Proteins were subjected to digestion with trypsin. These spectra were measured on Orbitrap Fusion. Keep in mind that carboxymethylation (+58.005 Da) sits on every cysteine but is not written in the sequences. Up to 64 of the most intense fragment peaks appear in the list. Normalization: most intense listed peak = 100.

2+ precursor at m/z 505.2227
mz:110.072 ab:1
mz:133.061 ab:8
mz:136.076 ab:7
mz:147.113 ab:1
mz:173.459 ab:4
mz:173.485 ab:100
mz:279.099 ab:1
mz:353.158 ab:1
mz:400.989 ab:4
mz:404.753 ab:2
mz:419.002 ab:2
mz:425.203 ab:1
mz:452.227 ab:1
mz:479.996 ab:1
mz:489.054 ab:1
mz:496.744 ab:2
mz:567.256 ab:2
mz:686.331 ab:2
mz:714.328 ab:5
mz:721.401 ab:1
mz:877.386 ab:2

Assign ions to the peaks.
y1 +N = 133.061 | b4 = 353.158 | b5 +V = 452.227 | b6 +D = 567.256 | b7 +F = 714.328 | b8 +Y = 877.386 | y2-NH3 = 279.099 | a7 = 686.331 | H immonium = 110.072 | Y immonium = 136.076

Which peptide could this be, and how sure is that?
1) SGAHVDFYN (0.99)

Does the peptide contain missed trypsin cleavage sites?
No.